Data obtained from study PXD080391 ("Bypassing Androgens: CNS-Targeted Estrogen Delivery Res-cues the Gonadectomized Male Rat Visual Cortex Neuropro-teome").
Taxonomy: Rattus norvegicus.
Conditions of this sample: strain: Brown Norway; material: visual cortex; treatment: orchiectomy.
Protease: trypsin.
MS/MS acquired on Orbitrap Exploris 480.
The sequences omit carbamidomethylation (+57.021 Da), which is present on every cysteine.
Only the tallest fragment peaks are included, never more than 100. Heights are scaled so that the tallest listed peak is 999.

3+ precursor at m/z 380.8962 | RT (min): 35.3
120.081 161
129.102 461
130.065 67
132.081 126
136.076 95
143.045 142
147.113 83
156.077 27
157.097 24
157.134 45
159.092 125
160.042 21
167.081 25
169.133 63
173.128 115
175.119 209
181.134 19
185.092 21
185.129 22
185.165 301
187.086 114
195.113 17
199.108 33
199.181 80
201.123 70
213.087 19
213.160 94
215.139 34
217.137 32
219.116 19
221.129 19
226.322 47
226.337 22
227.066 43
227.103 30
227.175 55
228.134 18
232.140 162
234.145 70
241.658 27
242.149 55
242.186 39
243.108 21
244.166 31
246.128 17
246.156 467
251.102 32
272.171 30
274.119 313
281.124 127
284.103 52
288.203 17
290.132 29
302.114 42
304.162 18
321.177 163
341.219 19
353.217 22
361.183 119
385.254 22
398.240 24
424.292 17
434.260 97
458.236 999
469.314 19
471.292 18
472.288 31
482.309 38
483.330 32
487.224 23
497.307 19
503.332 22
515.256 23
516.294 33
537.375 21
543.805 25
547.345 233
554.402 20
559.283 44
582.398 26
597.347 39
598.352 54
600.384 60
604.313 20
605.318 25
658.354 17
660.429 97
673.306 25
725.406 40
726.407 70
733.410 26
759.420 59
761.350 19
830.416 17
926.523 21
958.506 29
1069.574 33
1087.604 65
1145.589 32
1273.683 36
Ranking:
- LKLQVTPEGR, high
PTMs: none
Calculated mass: 1139.6663 Da
Protein match: 1-phosphatidylinositol 4,5-bisphosphate phosphodiesterase beta-1 (Plcb1, P10687)
Neutral mass: 1139.667 Da
Residues whose order the peaks leave open: L1-K2, L3-Q4
Identified fragments:
y1: 175.12
y2: 232.14
y3: 361.18
y4: 458.24
y5: 559.28
y6: 658.35
b2: 242.19
b4: 483.33
b5: 582.40
b3-H2O(2+): 169.13
a5: 554.40
internal-LQV: 341.22
internal-KLQV: 469.31